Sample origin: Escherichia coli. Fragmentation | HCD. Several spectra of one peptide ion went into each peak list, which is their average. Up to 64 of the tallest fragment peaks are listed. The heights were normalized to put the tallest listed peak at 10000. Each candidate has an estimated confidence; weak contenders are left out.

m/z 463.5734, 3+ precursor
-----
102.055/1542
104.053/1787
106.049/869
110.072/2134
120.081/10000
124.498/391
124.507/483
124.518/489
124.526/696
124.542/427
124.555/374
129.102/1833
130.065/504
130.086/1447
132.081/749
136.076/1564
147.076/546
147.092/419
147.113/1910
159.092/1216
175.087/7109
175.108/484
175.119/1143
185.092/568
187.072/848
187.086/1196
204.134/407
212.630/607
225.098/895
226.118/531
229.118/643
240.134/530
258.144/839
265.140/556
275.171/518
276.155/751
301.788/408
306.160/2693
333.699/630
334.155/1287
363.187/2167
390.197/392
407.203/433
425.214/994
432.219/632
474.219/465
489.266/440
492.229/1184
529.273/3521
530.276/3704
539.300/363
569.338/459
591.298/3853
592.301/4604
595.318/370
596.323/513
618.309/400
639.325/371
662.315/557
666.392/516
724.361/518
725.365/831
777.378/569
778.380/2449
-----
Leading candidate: TTSPAYHILEEK (60%)
Peak labels: imm(E) (102.055), imm(H) (110.072), y1-H2O (129.102), y2-NH3++ (130.065), y1-NH3 (130.086), imm(Y) (136.076), y1 (147.113), a2 (175.108), b2-H2O (185.092), y2-H2O (258.144), y2 (276.155)